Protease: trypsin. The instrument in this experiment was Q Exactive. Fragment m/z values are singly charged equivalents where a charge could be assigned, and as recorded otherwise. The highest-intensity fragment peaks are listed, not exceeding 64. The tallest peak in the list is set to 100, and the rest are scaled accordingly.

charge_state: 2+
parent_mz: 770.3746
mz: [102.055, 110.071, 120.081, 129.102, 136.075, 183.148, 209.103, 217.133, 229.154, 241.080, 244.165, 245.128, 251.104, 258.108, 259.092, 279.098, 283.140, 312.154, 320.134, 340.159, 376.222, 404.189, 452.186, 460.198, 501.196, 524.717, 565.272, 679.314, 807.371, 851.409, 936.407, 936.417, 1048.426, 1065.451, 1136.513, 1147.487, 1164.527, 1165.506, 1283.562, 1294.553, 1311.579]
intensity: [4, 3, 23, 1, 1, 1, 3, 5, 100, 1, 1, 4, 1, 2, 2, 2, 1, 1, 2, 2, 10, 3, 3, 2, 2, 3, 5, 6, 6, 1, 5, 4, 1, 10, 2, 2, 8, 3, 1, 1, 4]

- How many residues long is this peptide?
  Number of residues: 13.

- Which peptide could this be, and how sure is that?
  HAENLNQEEVFPL
Estimated probability: 0.99
Competing matches: nothing close

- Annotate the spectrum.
  imm E (102.055) | imm H (110.071) | imm F (120.081) | b2 (209.103) | internal-FP-CO (217.133) | y2 (229.154) | internal-EE-H2O (241.080) | internal-FP (245.128) | internal-QE (258.108) | internal-EE (259.092) | b3-H2O (320.134) | b6 2+ (340.159) | y3 (376.222) | b7 2+ (404.189) | b4 (452.186) | b8-NH3 2+ (460.198) | internal-NQEE (501.196) | b9-NH3 2+ (524.717) | b5 (565.272) | b6 (679.314) | b7 (807.371) | b8 (936.417) | b9-NH3 (1048.426) | b9 (1065.451) | b10-NH3 (1147.487) | b10 (1164.527) | b11-NH3 (1294.553) | b11 (1311.579)

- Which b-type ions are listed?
  b2, b4, b5, b6, b7, b8, b9, b10 and b11.